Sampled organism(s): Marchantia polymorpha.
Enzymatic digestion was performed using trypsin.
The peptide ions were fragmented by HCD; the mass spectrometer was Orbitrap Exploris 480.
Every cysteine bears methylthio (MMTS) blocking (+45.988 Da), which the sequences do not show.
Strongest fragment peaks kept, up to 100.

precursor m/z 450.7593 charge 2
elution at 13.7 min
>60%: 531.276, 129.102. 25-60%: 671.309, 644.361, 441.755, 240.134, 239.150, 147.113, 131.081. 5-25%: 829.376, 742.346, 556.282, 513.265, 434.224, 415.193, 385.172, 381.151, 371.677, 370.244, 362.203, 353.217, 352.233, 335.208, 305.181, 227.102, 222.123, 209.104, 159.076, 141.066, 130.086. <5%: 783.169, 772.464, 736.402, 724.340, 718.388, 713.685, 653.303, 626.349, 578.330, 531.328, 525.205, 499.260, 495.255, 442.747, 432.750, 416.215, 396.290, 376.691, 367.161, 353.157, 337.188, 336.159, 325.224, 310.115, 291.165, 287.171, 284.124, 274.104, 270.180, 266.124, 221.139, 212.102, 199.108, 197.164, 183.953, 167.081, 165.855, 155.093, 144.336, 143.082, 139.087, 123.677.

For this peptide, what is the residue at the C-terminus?
Lysine, symbol K.

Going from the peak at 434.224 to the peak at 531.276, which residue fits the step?
The observed gap, 97.052, agrees with the residue mass of proline (P), 97.053.

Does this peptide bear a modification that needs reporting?
None to report.

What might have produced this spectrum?
#1 QKIPEGTK [near certain]

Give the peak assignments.
y5+ at 531.276 | y1-H2O+ at 129.102 | b2-NH3+ at 240.134 | precursor-H2O++ at 441.755 | y6+ at 644.361 | int. GT-CO at 131.081 | b2-H2O+ at 239.150 | y1+ at 147.113 | b3-NH3+ at 353.217 | y3+ at 305.181 | int. GT at 159.076 | y1-NH3+ at 130.086 | y5-H2O+ at 513.265 | y4+ at 434.224 | int. PEGT at 385.172 | b3-H2O+ at 352.233 | int. PE at 227.102 | int. GT-H2O at 141.066 | y4-NH3++ at 209.104 | b3+ at 370.244 | y4-H2O+ at 416.215 | y6-H2O+ at 626.349 | b5-H2O+ at 578.330 | int. PEG at 284.124 | y3-H2O+ at 287.171 | b7-H2O+ at 736.402 | int. PE-CO at 199.108

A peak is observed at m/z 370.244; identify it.
The peak at m/z 370.244 comes from b3+, that is, the first 3 residues (QKI), charge 1+.